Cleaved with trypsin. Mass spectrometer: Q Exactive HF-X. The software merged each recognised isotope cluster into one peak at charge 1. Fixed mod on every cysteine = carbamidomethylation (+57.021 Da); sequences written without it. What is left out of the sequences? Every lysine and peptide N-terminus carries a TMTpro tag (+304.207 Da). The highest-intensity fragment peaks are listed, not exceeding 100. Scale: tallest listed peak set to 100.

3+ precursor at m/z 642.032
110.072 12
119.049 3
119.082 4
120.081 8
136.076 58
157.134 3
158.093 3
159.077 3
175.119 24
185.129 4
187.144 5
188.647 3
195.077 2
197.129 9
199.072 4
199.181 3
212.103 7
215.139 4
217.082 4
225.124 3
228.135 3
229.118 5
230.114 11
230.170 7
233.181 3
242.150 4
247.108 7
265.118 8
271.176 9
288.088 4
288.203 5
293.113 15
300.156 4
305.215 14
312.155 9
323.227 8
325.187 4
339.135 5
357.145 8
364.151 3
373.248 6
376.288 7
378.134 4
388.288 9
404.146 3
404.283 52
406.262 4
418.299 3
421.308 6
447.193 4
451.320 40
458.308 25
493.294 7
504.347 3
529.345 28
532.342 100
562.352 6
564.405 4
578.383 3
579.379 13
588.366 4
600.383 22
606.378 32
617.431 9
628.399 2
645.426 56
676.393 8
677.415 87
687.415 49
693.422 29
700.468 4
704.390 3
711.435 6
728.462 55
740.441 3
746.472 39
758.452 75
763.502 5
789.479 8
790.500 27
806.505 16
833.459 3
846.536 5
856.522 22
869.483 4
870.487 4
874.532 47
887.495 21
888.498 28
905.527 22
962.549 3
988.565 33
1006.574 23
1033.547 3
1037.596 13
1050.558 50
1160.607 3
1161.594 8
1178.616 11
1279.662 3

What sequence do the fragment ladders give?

The precursor appears at m/z 642.032 with charge 3+; its neutral mass is 1923.074 Da.

Take water plus a proton (19.018) as the start and read the y series from the C-terminus:
y1 175.119: +156.101 = R
y2 288.203: +113.084 = L/I
y4 458.308: +170.105 = a gap that could be A + V, or G + L/I
y5 529.345: +71.037 = A
y6 600.383: +71.038 = A
y7 687.415: +87.032 = S
y8 758.452: +71.037 = A
y9 887.495: +129.043 = E
y10 1050.558: +163.063 = Y
y11 1178.616: +128.058 = Q
y12 1279.662: +101.046 = T
Remainder from the last y ion to MH+: 644.42 = a gap, left open

For the b series, read from the N-terminus and start from a proton (1.007):
b1 404.283: +403.276 = V with the terminal +304.21
b2 532.342: +128.059 = Q
b3 645.426: +113.084 = L/I
b4 746.472: +101.046 = T
b5 874.532: +128.060 = Q
b6 1037.596: +163.064 = Y

So far the sequence reads VQLTQYEASAA{170.105}LR, with masses in place of the unread parts. Leu and Ile weigh the same, so both are written L.

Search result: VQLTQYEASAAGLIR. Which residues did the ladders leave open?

GL accounts for the 170.105 gap (calc. 170.106).
Whole peptide: calculated 1923.075 Da, measured 1923.074.

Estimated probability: 99%
Marked peaks: y1 at 175.119, y2 at 288.203, y4 at 458.308, y5 at 529.345, y6 at 600.383, y7 at 687.415, y8 at 758.452, y9 at 887.495, y10 at 1050.558, y11 at 1178.616, y12 at 1279.662, b1 at 404.283, b2 at 532.342, b3 at 645.426, b4 at 746.472, b5 at 874.532, b6 at 1037.596, y1-NH3 at 158.093, y2-NH3 at 271.176, y8-H2O at 740.441, y9-H2O at 869.483, y11-H2O at 1160.607, y11-NH3 at 1161.594, b3-NH3 at 628.399, b4-H2O at 728.462, b5-H2O at 856.522, a1 at 376.288, a2 at 504.347, a3 at 617.431, a5 at 846.536, prec++ at 962.549, internal AS at 159.077, internal LT-CO at 187.144, internal LT-H2O at 197.129, internal TQ-H2O at 212.103, internal LT at 215.139, internal TQ at 230.114, internal QL at 242.150, internal YE-CO at 265.118, internal YE at 293.113, internal YEA at 364.151, imm Y at 136.076, cleaved tag at 305.215